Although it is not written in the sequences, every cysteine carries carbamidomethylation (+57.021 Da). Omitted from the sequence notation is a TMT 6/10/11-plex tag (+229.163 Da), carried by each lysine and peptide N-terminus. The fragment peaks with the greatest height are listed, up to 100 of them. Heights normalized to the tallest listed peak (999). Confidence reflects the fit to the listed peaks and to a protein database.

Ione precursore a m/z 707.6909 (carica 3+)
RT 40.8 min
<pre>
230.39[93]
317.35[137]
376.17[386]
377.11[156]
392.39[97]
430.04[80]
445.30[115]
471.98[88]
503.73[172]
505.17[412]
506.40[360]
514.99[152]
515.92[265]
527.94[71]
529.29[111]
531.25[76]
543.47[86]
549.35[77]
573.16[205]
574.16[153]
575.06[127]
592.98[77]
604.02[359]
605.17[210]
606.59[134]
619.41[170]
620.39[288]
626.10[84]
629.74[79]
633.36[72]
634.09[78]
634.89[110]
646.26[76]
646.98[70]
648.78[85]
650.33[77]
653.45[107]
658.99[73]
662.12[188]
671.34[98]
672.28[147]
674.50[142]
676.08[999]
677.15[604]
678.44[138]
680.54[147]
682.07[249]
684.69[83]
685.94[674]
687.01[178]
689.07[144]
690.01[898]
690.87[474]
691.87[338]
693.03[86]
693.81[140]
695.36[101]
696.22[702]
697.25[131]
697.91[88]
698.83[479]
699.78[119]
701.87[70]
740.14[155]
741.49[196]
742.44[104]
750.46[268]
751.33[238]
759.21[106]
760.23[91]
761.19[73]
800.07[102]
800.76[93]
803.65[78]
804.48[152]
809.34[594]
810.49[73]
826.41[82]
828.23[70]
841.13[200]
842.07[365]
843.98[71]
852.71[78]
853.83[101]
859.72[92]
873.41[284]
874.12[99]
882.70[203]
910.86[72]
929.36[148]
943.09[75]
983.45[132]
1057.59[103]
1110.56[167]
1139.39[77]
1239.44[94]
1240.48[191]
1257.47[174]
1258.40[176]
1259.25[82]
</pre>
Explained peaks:
* 376.17 = y1
* 505.17 = y2
* 604.02 = y3
* 1139.39 = y8
* 634.09 = y9²⁺
* 803.65 = y12²⁺
* 740.14 = b5
* 549.35 = b8²⁺
* 685.94 = b11²⁺
* 759.21 = b12²⁺
* 809.34 = b13²⁺
* 873.41 = b14²⁺
* 701.87 = parent-H2O³⁺
First choice: SPTPQNQDGDTM[Oxidation]VEK
P(correct): 0.90
Competing matches: none in contention
Chemical formula: C82[13C]8H147N21[15N]2O33S | Calculated mass: 2120.0461 Da | Error: +2.2 ppm | Explained intensity: 18% | Cleavages seen: 9 of 14 | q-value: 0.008 | Measured neutral mass: 2120.051 Da

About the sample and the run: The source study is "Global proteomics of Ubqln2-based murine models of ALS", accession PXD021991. Organisms in this study: Homo sapiens and Mus musculus. The proteins underwent trypsin digestion. Fragmentation: CID. Fragment tolerance: 0.5 m/z.